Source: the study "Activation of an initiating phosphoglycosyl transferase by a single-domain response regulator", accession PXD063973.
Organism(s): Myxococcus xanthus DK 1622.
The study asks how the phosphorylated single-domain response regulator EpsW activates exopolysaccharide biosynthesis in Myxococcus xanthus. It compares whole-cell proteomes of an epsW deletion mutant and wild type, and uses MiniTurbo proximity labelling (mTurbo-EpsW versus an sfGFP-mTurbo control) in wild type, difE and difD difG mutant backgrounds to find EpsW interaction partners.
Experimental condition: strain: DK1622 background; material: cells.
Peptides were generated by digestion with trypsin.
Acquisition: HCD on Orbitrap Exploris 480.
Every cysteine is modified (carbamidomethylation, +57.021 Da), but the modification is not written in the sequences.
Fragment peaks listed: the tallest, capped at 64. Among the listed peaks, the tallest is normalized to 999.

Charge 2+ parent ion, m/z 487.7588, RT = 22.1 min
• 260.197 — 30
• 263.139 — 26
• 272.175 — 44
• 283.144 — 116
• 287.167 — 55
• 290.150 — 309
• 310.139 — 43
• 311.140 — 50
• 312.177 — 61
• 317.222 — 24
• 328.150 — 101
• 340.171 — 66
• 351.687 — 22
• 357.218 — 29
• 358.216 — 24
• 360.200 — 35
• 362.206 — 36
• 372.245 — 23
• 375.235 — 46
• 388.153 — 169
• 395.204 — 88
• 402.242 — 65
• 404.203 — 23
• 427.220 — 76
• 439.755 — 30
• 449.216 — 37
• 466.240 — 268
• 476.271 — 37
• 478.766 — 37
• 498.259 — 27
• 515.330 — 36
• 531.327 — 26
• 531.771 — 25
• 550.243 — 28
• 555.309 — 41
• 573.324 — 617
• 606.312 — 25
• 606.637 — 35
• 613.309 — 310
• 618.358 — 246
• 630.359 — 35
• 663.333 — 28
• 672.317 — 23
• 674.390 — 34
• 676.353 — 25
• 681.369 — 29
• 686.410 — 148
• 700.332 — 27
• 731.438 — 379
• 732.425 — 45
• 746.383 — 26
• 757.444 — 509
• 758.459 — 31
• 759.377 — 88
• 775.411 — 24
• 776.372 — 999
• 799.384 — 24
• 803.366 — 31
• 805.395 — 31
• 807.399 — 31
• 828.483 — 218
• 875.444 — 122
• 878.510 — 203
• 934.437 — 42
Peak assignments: {"y3 +GYR": 395.204, "y4 +A": 466.240, "y5 +F": 613.309, "y6 +Y": 776.372, "y7 +V": 875.444, "b3 +VVY": 362.206, "y4-NH3": 449.216}
Best match: VVYFAGYR (prob. 0.99)
Mass error: +0.9 ppm; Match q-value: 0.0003; Protein: FAD-binding FR-type domain-containing protein (MXAN_5336, Q1D1I7); Location: 1071-1078; Taxon: Myxococcus xanthus
Likely co-fragmented peptide: FAALPTEVK (2+), giving b3 290.150, y4 476.271, y5 573.324, y6 686.410, y7 757.444, y8 828.483